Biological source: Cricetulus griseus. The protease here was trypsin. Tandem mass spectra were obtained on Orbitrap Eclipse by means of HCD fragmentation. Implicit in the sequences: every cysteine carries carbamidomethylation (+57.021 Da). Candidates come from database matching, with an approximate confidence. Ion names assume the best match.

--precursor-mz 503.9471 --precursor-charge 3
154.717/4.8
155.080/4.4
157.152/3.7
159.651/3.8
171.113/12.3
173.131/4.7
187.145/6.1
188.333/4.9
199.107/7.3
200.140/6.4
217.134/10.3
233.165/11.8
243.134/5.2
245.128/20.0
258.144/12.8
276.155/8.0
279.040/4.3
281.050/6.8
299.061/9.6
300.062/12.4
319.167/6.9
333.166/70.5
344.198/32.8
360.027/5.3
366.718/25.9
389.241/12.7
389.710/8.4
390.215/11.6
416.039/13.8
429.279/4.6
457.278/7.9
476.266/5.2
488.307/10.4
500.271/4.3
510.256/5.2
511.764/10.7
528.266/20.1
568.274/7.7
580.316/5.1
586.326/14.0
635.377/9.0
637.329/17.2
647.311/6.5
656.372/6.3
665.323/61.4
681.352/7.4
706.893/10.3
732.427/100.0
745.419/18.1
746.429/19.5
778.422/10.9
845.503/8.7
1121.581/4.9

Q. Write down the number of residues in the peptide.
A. 13 amino acid residues.

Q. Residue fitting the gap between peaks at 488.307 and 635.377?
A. The match is phenylalanine (F): gap 147.070, residue mass 147.068.

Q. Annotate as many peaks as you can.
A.
171.113: a_2
199.107: b_2
217.134: int. PF-CO
243.134: int. LE
245.128: int. PF
258.144: a_3
276.155: y_2
333.166: b_6 2+
344.198: int. PFV
366.718: y_6 2+
389.241: y_3
389.710: b_7 2+
457.278: int. IPFV
488.307: y_4
500.271: a_5
510.256: b_5-H2O
511.764: b_9 2+
528.266: b_5
586.326: int. PFVIE
635.377: y_5
637.329: a_6
647.311: b_6-H2O
656.372: y_11 2+
665.323: b_6
706.893: y_12 2+
732.427: y_6
845.503: y_7
1121.581: b_10

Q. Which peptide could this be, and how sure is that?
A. PTSLEHIPFVIEK (prob. 0.99)

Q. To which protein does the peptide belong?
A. 2-hydroxyacyl-CoA lyase 1 (Hacl1, A0A9J7F2L4), residues 138 to 150 (not unique: other genes encoding it, 1).

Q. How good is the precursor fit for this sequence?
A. The expected m/z is 503.9486, making the error -2.9 ppm.